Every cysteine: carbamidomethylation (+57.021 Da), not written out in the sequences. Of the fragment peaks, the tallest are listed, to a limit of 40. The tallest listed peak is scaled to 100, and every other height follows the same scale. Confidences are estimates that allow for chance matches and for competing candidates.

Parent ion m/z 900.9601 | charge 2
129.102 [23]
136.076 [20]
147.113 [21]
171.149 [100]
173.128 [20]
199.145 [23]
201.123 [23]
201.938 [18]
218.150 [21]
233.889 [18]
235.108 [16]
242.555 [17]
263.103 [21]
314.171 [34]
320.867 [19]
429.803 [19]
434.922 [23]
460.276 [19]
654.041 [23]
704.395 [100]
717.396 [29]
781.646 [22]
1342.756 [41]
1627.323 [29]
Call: VVDFEEQLHPFLEAK
ID confidence: high
Molecular formula: C84H125N19O25
Calculated monoisotopic mass: 1799.9094 Da
Error: -2.1 ppm
Bonds covered: 6 of 14
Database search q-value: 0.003
Protein match: ATP synthase subunit alpha (atpA, P55987)
Position in protein: 454-468
Neutral mass: 1799.906 Da
Stretches of unproven order: F4-H9, P10-F11, L12-E13
Assigned peaks: {"147.11": "y1", "218.15": "y2", "460.28": "y4", "704.40": "y6", "199.15": "b2", "314.17": "b3", "129.10": "y1-H2O", "201.12": "y2-NH3", "171.15": "a2", "235.11": "internal DF-CO", "263.10": "internal DF"}

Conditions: Recorded for this sample: organism: Helicobacter pylori. enzyme=trypsin.